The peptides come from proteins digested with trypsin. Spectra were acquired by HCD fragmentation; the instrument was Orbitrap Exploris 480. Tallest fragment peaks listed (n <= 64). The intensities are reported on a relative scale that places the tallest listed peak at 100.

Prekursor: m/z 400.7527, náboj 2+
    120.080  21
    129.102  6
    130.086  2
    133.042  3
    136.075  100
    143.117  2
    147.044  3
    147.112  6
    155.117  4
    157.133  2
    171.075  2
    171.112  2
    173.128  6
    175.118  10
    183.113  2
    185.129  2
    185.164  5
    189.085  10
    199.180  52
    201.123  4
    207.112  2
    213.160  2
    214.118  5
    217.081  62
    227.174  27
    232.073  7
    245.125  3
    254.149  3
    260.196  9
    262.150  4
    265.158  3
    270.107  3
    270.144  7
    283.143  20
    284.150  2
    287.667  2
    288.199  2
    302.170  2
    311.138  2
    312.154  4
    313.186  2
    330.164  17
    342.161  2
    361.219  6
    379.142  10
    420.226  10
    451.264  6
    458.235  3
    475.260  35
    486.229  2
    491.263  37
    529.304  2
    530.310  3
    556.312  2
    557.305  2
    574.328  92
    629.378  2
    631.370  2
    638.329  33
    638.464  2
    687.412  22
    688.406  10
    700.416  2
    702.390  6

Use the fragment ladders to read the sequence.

The neutral mass calculated from the precursor m/z 400.7527 and charge 2+ is 799.491 Da.

With water plus a proton (19.018) as the starting point, the y ladder from the C-terminus reads:
y1 175.118: +156.100 = R
y2 262.150: +87.032 = S
y3 361.219: +99.069 = V
y4 475.260: +114.041 = N
y5 574.328: +99.068 = V
y6 687.412: +113.084 = L/I
From the final y ion to the full peptide (MH+): 113.09 = L/I

Peptide match LLVNVSR; calc. mass 799.492 Da. Telling L from I takes more than these masses.

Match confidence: 99%
Fragment ions: 175.118 y1, 199.180 a2, 227.174 b2, 245.125 y2-NH3, 262.150 y2, 287.667 y5(2+), 313.186 VNV internal, 361.219 y3, 458.235 y4-NH3, 475.260 y4, 556.312 y5-H2O, 557.305 y5-NH3, 574.328 y5, 687.412 y6